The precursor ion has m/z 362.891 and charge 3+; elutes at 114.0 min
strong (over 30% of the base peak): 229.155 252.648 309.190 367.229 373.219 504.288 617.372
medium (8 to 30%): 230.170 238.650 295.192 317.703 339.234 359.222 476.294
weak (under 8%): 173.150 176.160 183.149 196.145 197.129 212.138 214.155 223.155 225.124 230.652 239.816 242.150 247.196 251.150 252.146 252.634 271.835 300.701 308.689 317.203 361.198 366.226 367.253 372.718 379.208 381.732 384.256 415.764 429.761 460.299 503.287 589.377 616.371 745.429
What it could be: {"(+229.16)-HHLQIPI": "very likely, 85%"}
Elemental formula: C48[13C]4H84N13[15N]O11
Calculated monoisotopic mass: 1085.6549 Da
Intensity explained: 77%
Backbone bonds with an ion: 5 of 6
Protein's organism: Homo sapiens
Neutral mass: 1085.651 Da
Specificity: one end was not made by the enzyme
Order taken from the database: P6-I7
Fragment assignments: y2+ (229.155) | b1+ (367.229) | b2+ (504.288) | b2++ (252.648) | b3+ (617.372) | b3++ (309.190) | b4+ (745.429) | b4++ (373.219) | b5++ (429.761) | a1+ (339.234) | a2+ (476.294) | a3+ (589.377) | LQ-CO internal (214.155) | HL-CO internal (223.155) | LQ internal (242.150) | HL internal (251.150) | HLQ internal (379.208) | intact tag (230.170)

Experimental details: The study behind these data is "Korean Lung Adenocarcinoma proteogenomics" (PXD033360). Source organism: Homo sapiens. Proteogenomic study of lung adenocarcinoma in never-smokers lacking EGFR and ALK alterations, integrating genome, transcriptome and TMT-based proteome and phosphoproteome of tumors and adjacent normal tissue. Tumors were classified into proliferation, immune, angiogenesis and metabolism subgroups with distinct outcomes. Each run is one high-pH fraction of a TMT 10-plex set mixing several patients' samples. The sample: material: lung tissue; clinical group: never-smoker lung adenocarcinoma without EGFR or ALK alteration; extract: tryptic peptides, high-pH reversed-phase fraction, global proteome; fraction: 24. The digestion used trypsin. MS instrument: Q Exactive | fragmentation: HCD.